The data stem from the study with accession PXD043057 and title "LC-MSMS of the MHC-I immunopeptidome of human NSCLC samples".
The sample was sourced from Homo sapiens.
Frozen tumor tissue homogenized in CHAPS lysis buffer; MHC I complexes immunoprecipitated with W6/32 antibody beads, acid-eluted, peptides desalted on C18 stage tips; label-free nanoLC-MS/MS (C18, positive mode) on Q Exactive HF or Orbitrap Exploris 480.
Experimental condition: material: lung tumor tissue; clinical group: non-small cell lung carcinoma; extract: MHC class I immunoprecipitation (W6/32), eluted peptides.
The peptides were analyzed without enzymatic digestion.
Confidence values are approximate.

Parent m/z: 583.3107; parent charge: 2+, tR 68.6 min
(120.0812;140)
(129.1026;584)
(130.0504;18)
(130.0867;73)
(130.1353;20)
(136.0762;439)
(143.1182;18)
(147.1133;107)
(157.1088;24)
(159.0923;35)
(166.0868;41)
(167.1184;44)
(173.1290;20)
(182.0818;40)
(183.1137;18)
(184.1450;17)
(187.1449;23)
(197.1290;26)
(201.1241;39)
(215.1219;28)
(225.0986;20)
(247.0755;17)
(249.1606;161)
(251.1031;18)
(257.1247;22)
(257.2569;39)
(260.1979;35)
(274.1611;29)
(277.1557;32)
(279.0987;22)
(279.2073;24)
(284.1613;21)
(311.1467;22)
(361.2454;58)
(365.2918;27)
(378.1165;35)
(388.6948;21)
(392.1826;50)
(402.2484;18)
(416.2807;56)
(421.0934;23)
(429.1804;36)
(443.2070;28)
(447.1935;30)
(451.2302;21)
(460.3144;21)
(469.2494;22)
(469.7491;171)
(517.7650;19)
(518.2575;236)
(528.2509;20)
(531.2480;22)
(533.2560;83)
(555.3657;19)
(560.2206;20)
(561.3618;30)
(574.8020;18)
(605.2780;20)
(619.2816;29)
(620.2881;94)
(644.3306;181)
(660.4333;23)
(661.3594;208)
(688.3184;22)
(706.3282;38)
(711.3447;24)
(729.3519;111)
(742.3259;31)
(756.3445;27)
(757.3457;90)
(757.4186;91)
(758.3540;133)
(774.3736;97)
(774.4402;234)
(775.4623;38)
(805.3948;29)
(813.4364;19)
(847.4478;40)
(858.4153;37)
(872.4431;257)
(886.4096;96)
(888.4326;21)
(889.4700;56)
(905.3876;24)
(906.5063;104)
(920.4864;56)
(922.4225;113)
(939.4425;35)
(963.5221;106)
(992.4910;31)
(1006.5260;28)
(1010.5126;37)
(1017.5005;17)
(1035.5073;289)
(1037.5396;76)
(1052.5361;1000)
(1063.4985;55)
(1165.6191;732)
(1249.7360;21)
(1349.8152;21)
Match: IYDICRRNL
How sure: very strong
Close rivals: nothing close
Mods: none
Chemical formula: C50H84N16O14S
Error: -0.4 ppm
Share of listed intensity explained: 51%
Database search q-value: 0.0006
Measured neutral mass: 1164.607 Da
Annotated peaks: Imm-Y (136.0762) | a2 (249.1606) | internal YD-CO (251.1031) | b2 (277.1557) | internal YD (279.0987) | b3 (392.1826) | y3 (402.2484) | b8²⁺ (517.7650) | y8-NH3²⁺ (518.2575) | prec-NH3²⁺ (574.8020) | y5-NH3 (644.3306) | y5 (661.3594) | y6-NH3 (757.4186) | y6 (774.4402) | y7-NH3 (872.4431) | y7 (889.4700) | b7 (920.4864) | b8-NH3 (1017.5005) | y8-NH3 (1035.5073) | y8 (1052.5361) | prec (1165.6191)
Likely interfering peptide: KMMDVTVTIK, 2+, precursor 583.32. Ions: y1 (147.1133) | y2 (260.1979) | y3 (361.2454) | y4 (460.3144) | y5 (561.3618) | b5 (605.2780) | y6 (660.4333) | b6 (706.3282) | y7 (775.4623) | b7 (805.3948) | y9 (1037.5396)